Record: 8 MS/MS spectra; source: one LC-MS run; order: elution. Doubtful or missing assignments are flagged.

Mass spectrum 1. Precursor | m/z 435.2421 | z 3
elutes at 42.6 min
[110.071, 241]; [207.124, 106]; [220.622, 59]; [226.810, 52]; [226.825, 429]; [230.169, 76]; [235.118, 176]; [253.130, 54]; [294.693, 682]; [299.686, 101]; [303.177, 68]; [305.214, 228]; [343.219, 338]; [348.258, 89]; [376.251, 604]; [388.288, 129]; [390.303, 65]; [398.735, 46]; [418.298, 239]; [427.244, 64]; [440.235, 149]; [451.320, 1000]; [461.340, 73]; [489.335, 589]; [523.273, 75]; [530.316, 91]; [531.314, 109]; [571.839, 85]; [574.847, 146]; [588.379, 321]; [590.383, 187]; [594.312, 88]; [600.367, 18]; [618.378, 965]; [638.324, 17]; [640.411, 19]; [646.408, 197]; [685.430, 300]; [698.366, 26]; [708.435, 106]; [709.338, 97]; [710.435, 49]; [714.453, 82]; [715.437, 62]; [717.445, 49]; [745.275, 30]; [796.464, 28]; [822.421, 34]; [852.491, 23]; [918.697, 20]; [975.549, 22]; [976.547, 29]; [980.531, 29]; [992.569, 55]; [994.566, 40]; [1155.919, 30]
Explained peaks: 303.177 (y2 +QR), 440.235 (y3 +H), 220.622 (y3++), 418.298 (b1 +[+304.2071]-L), 646.408 (b3 +LD), 717.445 (b4 +A), 523.273 (y4-CH4SO), 594.312 (y5-CH4SO), 709.338 (y6-CH4SO), 822.421 (y7-CH4SO), 390.303 (a1), 110.071 (H immonium), 305.214 (whole tag)
Assignment: [+304.2071]-LLDAM[+15.9949]HQR (prob. 90%)
Modifications: a TMTpro tag on the N-terminus and oxidation on M5 | Calculated monoisotopic mass: 1302.7039 Da | Backbone bonds with an ion: 5 of 7 | Neutral mass: 1302.704 Da

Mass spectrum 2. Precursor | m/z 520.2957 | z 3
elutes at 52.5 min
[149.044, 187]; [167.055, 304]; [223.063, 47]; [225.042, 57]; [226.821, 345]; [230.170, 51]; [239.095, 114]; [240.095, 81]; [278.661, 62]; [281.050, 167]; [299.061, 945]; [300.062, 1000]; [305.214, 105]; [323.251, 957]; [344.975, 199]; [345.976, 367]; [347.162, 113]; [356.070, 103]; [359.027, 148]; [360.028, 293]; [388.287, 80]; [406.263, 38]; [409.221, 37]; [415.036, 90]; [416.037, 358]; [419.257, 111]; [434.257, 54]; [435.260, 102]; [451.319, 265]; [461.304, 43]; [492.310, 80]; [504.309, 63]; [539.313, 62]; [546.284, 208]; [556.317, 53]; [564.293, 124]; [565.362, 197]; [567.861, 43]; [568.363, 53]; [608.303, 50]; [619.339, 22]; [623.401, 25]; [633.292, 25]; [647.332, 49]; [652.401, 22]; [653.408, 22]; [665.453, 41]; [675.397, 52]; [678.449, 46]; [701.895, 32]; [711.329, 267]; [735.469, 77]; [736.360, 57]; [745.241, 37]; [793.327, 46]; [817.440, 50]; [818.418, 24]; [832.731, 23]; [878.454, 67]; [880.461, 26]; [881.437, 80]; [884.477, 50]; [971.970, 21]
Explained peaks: 451.319 (y1 +K[+304.2071]), 565.362 (y2 +N), 678.449 (y3 +L), 735.469 (y4 +G), 564.293 (b3 +[+304.2071]-DGS), 711.329 (b4 +M[+15.9949]), 881.437 (b6 +IG), 546.284 (b3-H2O), 647.332 (b4-CH4SO), 817.440 (b6-CH4SO), 305.214 (whole tag)
Assignment: [+304.2071]-DGSM[+15.9949]IGLNK[+304.2071] (prob. 90%)
Modifications: a TMTpro tag on the N-terminus, oxidation on M4 and a TMTpro tag on K9 | Calculated monoisotopic mass: 1557.8682 Da | Backbone bonds with an ion: 6 of 8 | Neutral mass: 1557.865 Da

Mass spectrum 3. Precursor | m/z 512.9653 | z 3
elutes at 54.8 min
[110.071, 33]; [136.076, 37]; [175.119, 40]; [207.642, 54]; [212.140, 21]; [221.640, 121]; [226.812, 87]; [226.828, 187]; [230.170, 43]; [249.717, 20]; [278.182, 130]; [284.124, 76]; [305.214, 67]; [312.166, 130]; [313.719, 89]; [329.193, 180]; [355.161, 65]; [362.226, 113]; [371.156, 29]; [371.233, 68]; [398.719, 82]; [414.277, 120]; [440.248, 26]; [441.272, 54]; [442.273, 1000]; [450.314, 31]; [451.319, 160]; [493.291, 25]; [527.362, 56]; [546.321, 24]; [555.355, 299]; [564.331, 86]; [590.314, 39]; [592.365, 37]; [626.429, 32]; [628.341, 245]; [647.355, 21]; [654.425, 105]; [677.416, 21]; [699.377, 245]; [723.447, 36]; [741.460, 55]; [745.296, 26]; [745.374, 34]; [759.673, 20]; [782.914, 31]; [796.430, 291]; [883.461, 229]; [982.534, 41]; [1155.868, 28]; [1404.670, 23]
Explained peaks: 175.119 (y1 +R), 329.193 (y3 +PG), 628.341 (y6 +DAL), 699.377 (y7 +A), 796.430 (y8 +P), 398.719 (y8++), 883.461 (y9 +S), 982.534 (y10 +V), 442.273 (b1 +[+304.2071]-H), 221.640 (b1++), 555.355 (b2 +L), 278.182 (b2++), 654.425 (b3 +V), 741.460 (b4 +S), 371.233 (b4++), 312.166 (y3-NH3), 723.447 (b4-H2O), 362.226 (b4-H2O++), 414.277 (a1), 527.362 (a2), 626.429 (a3), 284.124 (int PAD), 355.161 (int PADA), 371.156 (int SPAD), 110.071 (H immonium), 305.214 (whole tag)
Assignment: [+304.2071]-HLVSPADALPGR (prob. 95%)
Modifications: a TMTpro tag on the N-terminus | Calculated monoisotopic mass: 1535.8745 Da | Backbone bonds with an ion: 8 of 11 | Neutral mass: 1535.874 Da

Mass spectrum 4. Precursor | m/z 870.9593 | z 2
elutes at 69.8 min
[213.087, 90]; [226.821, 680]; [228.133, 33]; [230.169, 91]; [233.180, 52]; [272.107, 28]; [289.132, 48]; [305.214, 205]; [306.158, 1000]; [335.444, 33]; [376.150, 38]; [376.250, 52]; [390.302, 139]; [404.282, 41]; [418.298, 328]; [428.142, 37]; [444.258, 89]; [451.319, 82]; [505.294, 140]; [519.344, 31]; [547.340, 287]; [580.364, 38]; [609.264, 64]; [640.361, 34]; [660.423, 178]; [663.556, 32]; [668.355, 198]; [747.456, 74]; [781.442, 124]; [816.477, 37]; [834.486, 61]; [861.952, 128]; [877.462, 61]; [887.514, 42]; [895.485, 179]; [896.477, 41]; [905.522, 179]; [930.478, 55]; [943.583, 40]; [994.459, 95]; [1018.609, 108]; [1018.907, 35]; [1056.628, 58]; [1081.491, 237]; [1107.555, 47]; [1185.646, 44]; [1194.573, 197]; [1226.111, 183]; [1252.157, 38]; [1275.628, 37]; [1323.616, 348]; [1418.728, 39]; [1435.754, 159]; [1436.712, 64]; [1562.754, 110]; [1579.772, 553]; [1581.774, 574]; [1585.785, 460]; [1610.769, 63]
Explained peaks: 306.158 (y2 +MR), 609.264 (y5 +STD), 994.459 (y9), 1081.491 (y10 +S), 1194.573 (y11 +I), 1323.616 (y12 +E), 418.298 (b1 +[+304.2071]-I), 547.340 (b2 +E), 660.423 (b3 +I), 747.456 (b4 +S), 834.486 (b5 +S), 905.522 (b6 +A), 1018.609 (b7 +L), 1435.754 (b11), 289.132 (y2-NH3), 816.477 (b5-H2O), 887.514 (b6-H2O), 1418.728 (b11-NH3), 390.302 (a1), 519.344 (a2), 861.952 (p-H2O++), 228.133 (int LN), 305.214 (whole tag)
Assignment: [+304.2071]-IEISSALNSTDMR (prob. 99%)
Modifications: a TMTpro tag on the N-terminus | Calculated monoisotopic mass: 1739.9048 Da | Backbone bonds with an ion: 9 of 12 | Neutral mass: 1739.904 Da

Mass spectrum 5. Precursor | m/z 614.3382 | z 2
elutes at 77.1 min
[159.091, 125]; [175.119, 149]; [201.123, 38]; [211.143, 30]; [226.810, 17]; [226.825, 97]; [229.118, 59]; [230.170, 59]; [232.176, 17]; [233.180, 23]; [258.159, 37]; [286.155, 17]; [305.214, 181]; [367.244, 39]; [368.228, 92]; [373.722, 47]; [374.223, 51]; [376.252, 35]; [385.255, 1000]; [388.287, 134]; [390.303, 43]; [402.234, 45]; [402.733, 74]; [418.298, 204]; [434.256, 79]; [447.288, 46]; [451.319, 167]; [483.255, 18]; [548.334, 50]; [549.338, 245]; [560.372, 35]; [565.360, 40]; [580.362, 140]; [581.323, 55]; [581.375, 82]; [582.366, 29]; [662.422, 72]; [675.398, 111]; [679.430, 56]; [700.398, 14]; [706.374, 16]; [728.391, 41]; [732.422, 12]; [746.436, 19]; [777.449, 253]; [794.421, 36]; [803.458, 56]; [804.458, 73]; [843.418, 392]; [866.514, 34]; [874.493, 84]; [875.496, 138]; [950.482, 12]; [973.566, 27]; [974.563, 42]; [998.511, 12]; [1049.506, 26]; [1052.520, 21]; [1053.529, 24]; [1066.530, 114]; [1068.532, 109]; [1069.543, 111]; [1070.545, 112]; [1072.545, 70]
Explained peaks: 175.119 (y1 +R), 385.255 (y3 +PL), 794.421 (y6 +FFD), 434.256 (b1 +[+304.2071]-E), 581.323 (b2 +F), 728.391 (b3 +F), 843.418 (b4 +D), 367.244 (y3-H2O), 368.228 (y3-NH3), 483.255 (y4-NH3), 700.398 (a3), 305.214 (whole tag)
Assignment: [+304.2071]-EFFDPLR (prob. 80%)
Neutral mass: 1226.662 Da
Likely co-fragmented peptide: [+304.2071]-AALDAGAVWVEK[+304.2071] (3+, m/z 613.36): 447.288 (b2), 451.319 (y1), 560.372 (b3), 580.362 (y2), 675.398 (b4), 679.430 (y3), 746.436 (b5), 803.458 (b6), 874.493 (b7), 973.566 (b8)

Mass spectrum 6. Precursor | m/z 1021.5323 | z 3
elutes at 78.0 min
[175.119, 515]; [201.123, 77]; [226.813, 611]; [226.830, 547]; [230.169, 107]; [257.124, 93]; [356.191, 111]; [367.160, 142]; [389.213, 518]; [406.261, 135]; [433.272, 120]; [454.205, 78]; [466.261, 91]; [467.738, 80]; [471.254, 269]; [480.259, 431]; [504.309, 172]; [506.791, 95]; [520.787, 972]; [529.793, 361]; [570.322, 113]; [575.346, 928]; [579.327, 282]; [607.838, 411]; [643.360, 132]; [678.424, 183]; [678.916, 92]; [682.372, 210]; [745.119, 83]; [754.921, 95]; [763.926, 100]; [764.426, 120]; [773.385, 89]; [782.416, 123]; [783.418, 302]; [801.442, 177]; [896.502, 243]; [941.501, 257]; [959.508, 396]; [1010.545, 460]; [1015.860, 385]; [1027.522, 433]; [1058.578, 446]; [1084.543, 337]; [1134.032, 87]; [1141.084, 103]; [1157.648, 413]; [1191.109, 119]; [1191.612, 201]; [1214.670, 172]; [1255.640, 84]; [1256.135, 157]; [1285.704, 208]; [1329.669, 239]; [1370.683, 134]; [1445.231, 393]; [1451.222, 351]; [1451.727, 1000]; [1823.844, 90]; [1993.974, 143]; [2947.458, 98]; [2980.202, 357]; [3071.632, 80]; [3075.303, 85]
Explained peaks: 175.119 (y1 +R), 389.213 (y3 +VD), 1191.109 (y23++), 1255.640 (y24++ +E), 406.261 (b1 +[+304.2071]-T), 682.372 (b3 +FE), 783.418 (b4 +T), 896.502 (b5 +I), 1010.545 (b6 +N), 1015.860 (p-NH3+++), 1191.612 (y23++ 13C), 1256.135 (y24++ 13C)
Assignment: [+304.2071]-TFETINPANGNVLATVQAAGREDVDR (prob. 90%)
Modifications: a TMTpro tag on the N-terminus | Calculated monoisotopic mass: 3061.5753 Da | Backbone bonds with an ion: 8 of 25 | Neutral mass: 3061.575 Da

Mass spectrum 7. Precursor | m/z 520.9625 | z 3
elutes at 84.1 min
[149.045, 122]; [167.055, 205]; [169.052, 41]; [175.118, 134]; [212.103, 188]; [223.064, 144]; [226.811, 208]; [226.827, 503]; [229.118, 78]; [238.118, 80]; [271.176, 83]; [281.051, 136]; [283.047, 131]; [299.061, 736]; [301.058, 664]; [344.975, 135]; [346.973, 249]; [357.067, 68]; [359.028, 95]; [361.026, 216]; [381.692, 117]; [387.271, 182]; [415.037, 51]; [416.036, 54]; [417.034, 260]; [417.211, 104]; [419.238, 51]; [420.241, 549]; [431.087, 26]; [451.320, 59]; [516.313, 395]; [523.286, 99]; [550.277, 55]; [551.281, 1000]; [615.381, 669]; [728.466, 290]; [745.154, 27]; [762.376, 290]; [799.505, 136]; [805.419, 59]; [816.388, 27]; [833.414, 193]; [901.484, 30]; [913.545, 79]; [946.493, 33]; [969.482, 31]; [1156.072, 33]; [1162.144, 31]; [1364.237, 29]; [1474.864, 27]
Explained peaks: 175.118 (y1 +R), 387.271 (y3 +VL), 516.313 (y4 +E), 615.381 (y5 +V), 728.466 (y6 +L), 799.505 (y7 +A), 913.545 (y8 +N), 420.241 (b1 +[+304.2071]-D), 551.281 (b2 +M), 762.376 (b4 +PN), 833.414 (b5 +A), 946.493 (b6 +L), 271.176 (y2-NH3), 816.388 (b5-NH3), 523.286 (a2), 805.419 (a5), 212.103 (int PN), 229.118 (int VE)
Assignment: [+304.2071]-DMPNALVEVLR (prob. 99%)
Modifications: a TMTpro tag on the N-terminus | Calculated monoisotopic mass: 1559.8666 Da | Backbone bonds with an ion: 9 of 10 | Neutral mass: 1559.866 Da

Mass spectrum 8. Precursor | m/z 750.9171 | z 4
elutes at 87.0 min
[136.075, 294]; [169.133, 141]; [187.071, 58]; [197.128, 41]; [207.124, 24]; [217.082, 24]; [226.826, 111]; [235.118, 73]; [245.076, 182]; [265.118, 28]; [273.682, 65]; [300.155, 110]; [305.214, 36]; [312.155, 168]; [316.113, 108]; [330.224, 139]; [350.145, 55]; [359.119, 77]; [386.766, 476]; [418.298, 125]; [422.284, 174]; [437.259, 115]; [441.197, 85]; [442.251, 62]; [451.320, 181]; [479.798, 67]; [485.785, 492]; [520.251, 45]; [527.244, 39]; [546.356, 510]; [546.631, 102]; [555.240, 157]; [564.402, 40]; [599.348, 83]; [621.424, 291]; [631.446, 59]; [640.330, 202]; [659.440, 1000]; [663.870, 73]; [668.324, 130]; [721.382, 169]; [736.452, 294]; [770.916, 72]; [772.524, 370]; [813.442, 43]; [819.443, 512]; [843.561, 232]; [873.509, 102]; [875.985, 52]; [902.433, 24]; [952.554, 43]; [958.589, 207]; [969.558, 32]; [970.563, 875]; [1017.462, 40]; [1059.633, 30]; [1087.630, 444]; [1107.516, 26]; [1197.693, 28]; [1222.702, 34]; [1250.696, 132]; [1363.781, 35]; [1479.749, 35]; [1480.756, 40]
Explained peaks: 451.320 (y1 +K[+304.2071]), 564.402 (y2 +L), 621.424 (y3 +G), 736.452 (y4 +D), 873.509 (y5 +H), 437.259 (y5++), 970.563 (y6 +P), 485.785 (y6++), 1197.693 (y9 +GGI), 599.348 (y9++), 663.870 (y10++ +E), 721.382 (y11++ +D), 770.916 (y12++ +V), 819.443 (y13++ +P), 546.631 (y13+++), 875.985 (y14++ +L), 418.298 (b1 +[+304.2071]-L), 546.356 (b2 +Q), 659.440 (b3 +I), 772.524 (b4 +L), 843.561 (b5 +A), 958.589 (b6 +D), 1087.630 (b7 +E), 1250.696 (b8 +Y), 1363.781 (b9 +L), 952.554 (y6-H2O), 631.446 (a3), 1059.633 (a7), 1222.702 (a8), 169.133 (int PV-CO), 187.071 (int AD), 197.128 (int PV), 207.124 (int PH-CO), 217.082 (int DE-CO), 235.118 (int PH), 245.076 (int DE), 300.155 (int LAD), 312.155 (int PVD), 316.113 (int ADE), 350.145 (int PHD), 359.119 (int DEGG), 441.197 (int PVDE), 520.251 (int PHDGL), 555.240 (int PVDEGG), 136.075 (Y immonium), 305.214 (whole tag)
Assignment: [+304.2071]-LQILADEYLPVDEGGIPHDGLK[+304.2071] (prob. 99%)
Modifications: a TMTpro tag on the N-terminus and a TMTpro tag on K22 | Calculated monoisotopic mass: 2999.6465 Da | Backbone bonds with an ion: 19 of 21 | Neutral mass: 2999.639 Da

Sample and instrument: enzyme=trypsin. The spectra were recorded on Orbitrap Fusion Lumos.